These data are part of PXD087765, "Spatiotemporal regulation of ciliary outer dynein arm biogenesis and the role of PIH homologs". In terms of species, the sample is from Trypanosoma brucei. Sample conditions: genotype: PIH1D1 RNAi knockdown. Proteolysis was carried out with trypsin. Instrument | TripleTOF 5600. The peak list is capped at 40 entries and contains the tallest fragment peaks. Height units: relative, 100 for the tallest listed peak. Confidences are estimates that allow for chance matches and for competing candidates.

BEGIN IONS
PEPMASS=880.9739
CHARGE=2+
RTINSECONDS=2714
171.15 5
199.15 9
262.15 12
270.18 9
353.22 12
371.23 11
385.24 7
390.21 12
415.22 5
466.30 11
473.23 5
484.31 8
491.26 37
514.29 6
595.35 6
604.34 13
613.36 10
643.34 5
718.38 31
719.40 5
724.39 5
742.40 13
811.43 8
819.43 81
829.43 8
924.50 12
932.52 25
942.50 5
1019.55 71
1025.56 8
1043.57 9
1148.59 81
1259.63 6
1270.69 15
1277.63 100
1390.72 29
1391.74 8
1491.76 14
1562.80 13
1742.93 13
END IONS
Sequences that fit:
  VVATLEESITNITQSR (0.99)
Modified residues: none
Molecular formula: C74H129N21O28
Theoretical neutral mass: 1759.9316 Da
Precursor mass error: +0.9 ppm
Protein match: PSP1 C-terminal domain-containing protein (Tb05.30F7.270, Q57VG4)
Protein positions: 251-266
Precursor neutral mass: 1759.933 Da
Fragment annotation: a2 (171.15) | b2 (199.15) | y2 (262.15) | b3 (270.18) | b4-H2O (353.22) | b4 (371.23) | internal VATL (385.24) | y3 (390.21) | internal ATLE (415.22) | b5-H2O (466.30) | internal TLEE (473.23) | b5 (484.31) | y4 (491.26) | b6-H2O (595.35) | y5 (604.34) | b6 (613.36) | y6 (718.38) | b7-H2O (724.39) | b7 (742.40) | b8-H2O (811.43) | y7 (819.43) | b8 (829.43) | b9-H2O (924.50) | y8 (932.52) | y9 (1019.55) | b10-H2O (1025.56) | b10 (1043.57) | y10 (1148.59) | y11-H2O (1259.63) | b12 (1270.69) | y11 (1277.63) | y12 (1390.72) | y12+i (1391.74) | y13 (1491.76) | y14 (1562.80)